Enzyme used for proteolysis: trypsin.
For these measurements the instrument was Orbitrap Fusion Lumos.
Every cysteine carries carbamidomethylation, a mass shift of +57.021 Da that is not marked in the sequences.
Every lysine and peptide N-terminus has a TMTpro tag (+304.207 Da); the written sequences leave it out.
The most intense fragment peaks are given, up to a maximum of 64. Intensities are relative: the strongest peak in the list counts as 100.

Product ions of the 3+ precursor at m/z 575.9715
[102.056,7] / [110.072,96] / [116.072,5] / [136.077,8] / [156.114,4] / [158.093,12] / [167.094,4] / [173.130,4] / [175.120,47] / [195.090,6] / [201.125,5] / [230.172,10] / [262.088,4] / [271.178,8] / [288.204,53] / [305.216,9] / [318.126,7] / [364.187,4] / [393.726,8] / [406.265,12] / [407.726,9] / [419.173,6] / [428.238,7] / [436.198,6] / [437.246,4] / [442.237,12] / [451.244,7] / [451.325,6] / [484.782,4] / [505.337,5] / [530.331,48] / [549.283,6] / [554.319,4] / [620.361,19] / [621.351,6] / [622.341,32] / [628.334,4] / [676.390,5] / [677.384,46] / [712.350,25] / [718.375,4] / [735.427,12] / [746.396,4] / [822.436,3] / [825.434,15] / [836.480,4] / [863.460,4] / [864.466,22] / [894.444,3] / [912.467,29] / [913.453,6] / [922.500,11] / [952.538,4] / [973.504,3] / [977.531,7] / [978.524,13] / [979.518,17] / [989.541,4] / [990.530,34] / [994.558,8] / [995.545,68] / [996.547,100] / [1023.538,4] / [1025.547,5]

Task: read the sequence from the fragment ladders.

A precursor at m/z 575.9715 with charge 3+ means a neutral mass of 1724.893 Da.

The y ions, taken from the C-terminus, build up from water plus a proton (19.018):
y1 175.120: +156.102 = R
y3 436.198: +261.078 = possibly C(+57.02) + T, or M(+15.99) + N (order not shown)
y4 549.283: +113.085 = L/I
y5 712.350: +163.067 = Y
y6 825.434: +113.084 = L/I
y7 912.467: +87.033 = S
Going from the last y ion to the whole peptide (MH+): 813.43 = a gap of unknown composition

b series read N-terminus first; origin at a proton (1.007):
b1 406.265: +405.258 = T with the terminal +304.21
b2 505.337: +99.072 = V
b3 620.361: +115.024 = D
b4 677.384: +57.023 = G

The complement of y 912.467 lies 137.06 from b 677.384: H

From these steps alone: TVDGHSLYL<261.078>R. Any L could be I.

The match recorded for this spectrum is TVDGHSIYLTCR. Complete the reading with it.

261.078 = TC[+57.0215] (calculated 261.078)
Total: 1724.884 Da calculated, 1724.893 Da from the precursor.

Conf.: confident, 99%
Peak assignments: 110.072: H immonium | 136.077: Y immonium | 158.093: y1-NH3 | 167.094: GH-CO internal | 173.130: SI-CO internal | 175.120: y1 | 195.090: GH internal | 201.125: SI internal | 262.088: TC internal | 305.216: whole tag | 318.126: y2-NH3 | 364.187: SIY internal | 406.265: b1 | 407.726: b5(2+) | 419.173: y3-NH3 | 436.198: y3 | 442.237: b6-H2O(2+) | 451.244: b6(2+) | 505.337: b2 | 549.283: y4 | 620.361: b3 | 677.384: b4 | 712.350: y5 | 825.434: y6 | 863.460: parent(2+) | 912.467: y7 | 996.547: b7-H2O